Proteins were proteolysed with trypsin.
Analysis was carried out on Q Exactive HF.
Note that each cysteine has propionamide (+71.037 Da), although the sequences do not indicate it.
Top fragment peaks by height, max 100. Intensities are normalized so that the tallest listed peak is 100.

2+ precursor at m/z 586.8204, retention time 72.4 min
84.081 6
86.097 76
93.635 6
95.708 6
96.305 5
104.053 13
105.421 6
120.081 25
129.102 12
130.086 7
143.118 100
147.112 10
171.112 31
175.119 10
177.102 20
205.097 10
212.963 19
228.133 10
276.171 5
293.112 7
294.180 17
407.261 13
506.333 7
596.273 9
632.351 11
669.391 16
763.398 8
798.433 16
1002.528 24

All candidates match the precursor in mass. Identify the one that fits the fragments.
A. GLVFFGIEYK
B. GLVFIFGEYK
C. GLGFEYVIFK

Selected: C, GLGFEYVIFK.

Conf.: high, 99%
Fragment annotation: imm(K-NH3) at 84.081, imm(L/I) at 86.097, imm(F) at 120.081, y1-H2O at 129.102, y1-NH3 at 130.086, a2 at 143.118, y1 at 147.112, b2 at 171.112, int. GF-CO at 177.102, int. GF at 205.097, b3 at 228.133, y2-H2O at 276.171, int. EY at 293.112, y2 at 294.180, y3 at 407.261, y4 at 506.333, y5 at 669.391, y6 at 798.433, y8 at 1002.528